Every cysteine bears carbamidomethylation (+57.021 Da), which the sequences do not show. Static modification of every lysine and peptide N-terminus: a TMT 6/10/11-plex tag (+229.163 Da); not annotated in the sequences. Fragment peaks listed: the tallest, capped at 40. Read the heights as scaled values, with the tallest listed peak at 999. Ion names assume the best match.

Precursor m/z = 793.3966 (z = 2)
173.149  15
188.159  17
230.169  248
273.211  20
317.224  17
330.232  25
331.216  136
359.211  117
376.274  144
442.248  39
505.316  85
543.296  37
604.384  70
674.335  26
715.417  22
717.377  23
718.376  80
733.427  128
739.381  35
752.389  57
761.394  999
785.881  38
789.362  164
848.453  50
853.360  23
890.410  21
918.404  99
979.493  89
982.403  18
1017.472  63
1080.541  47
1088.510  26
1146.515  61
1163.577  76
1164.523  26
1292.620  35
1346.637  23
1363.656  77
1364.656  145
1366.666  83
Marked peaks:
precursor-64(2+): 761.394
tag ion: 230.169
b5-64: 789.362
y1: 376.274
a1: 331.216
y4: 733.427
b1: 359.211
b6-64: 918.404
y6: 979.493
y2: 505.316
y8-64: 1163.577
y3: 604.384
b7-64: 1017.472
b8-64: 1146.515
y5: 848.453
y7: 1080.541
b2-64: 442.248
b3-64: 543.296
b4-64: 674.335
b5: 853.360
y4-18: 715.417
b6: 982.403
Peptide call: EM(ox)TMDEVEK - near certain
Modifications: oxidation on M2
Chemical formula: C60[13C]8H114N12[15N]2O24S2
Precursor mass error: +0.4 ppm
Organism: Chlamydomonas reinhardtii
Order not shown by the fragments: none

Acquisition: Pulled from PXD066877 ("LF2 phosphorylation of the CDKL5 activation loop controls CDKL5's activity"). Sampled organism(s): Chlamydomonas reinhardtii. Experimental condition: method: TMT 6-plex, Q Exactive Plus. For digestion, trypsin was used. The spectra were recorded with HCD fragmentation.